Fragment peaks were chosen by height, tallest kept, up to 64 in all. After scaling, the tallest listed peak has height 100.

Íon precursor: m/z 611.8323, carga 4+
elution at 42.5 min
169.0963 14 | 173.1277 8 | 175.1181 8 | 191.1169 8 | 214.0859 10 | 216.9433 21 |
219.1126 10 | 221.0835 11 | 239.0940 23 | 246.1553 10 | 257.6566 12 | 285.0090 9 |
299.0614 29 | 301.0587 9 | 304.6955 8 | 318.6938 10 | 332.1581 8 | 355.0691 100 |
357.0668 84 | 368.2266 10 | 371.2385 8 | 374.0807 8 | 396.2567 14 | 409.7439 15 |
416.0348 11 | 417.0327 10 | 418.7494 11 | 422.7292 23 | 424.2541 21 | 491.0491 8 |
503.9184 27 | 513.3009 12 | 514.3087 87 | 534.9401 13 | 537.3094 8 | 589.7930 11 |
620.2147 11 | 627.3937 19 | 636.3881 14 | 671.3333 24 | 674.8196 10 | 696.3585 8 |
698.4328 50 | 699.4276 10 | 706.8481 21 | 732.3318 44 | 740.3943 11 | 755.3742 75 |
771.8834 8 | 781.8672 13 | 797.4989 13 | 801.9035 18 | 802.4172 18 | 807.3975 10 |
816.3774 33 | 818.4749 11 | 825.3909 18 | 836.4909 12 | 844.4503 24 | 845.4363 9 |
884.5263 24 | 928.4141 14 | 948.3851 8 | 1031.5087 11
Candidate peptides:
  KVTHAVVTVPAYFNDAQRQATK [0.90]
Formula: C109H174N32O32; Theoretical neutral mass: 2443.2972 Da; Error: +1.2 ppm; Explained intensity: 22%; Organism: Mus musculus; Residues whose order the peaks leave open: K1-A5, N14-K22
Peaks accounted for:
y9	1031.5087
y10++	589.7930
y11++	671.3333
y12++	706.8481
y13++	755.3742
y13+++	503.9184
b5	537.3094
b6	636.3881
b6++	318.6938
b7++	368.2266
b8	836.4909
b8++	418.7494
b8-H2O	818.4749
b8-H2O++	409.7439
internal PAY	332.1581

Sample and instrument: Sample origin: Mus musculus. NP40 lysis; anti-ARAF immunoprecipitation with protein-A magnetic beads; on-bead trypsin/LysC digestion; C18 StageTip desalting; nanoLC on a 50 cm C18 column; Q Exactive HF-X, data-dependent top-20 HCD, label-free. Sample details: strain: NRAS-mutated mouse melanoma cells; material: cultured melanoma cells; medium: HAM F-12 with 10% fetal bovine serum; extract: anti-ARAF immunoprecipitation, on-bead tryptic digest. The enzyme used for digestion was trypsin. Setup: Q Exactive HF-X, HCD.